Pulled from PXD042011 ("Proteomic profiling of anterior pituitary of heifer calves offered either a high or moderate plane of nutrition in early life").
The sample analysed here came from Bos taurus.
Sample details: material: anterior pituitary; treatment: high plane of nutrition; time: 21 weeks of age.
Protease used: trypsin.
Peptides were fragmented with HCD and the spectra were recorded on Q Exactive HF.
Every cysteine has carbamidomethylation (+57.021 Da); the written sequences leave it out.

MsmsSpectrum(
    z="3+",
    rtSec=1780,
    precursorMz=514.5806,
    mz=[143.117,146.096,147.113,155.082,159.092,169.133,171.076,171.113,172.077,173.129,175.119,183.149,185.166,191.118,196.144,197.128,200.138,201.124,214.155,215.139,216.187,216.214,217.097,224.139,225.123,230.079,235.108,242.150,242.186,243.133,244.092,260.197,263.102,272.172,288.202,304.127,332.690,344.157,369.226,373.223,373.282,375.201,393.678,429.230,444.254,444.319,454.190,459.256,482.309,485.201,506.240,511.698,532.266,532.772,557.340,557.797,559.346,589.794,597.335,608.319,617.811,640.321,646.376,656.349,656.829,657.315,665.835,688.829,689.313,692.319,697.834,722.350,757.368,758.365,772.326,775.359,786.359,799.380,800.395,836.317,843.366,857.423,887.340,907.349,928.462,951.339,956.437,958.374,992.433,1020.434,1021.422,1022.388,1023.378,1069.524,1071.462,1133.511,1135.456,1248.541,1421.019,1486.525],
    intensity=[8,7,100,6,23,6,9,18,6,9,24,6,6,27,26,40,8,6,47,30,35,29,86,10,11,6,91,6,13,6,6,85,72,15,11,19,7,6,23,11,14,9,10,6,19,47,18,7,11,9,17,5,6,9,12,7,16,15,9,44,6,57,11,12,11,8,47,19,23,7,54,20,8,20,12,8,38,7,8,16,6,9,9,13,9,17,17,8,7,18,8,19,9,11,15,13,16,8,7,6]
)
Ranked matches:
1) FDTNM[+15.9949]RSDDALLK (0.99)
Calculated monoisotopic mass: 1540.7192 Da
Precursor mass error: +0.5 ppm
Matched intensity: 39%
Observed mass: 1540.720 Da
Residues whose order the peaks leave open: R6-D8
Peak annotations:
147.113 y1
235.108 a2
242.186 y2-H2O
260.197 y2
263.102 b2
373.282 y3
444.319 y4
459.256 y8²⁺
532.772 y9²⁺
557.797 y10-CH4SO²⁺
559.346 y5
589.794 y10²⁺
608.319 y11-CH4SO²⁺
640.321 y11²⁺
665.835 y12-CH4SO²⁺
688.829 y12-H2O²⁺
689.313 b12-H2O²⁺
697.834 y12²⁺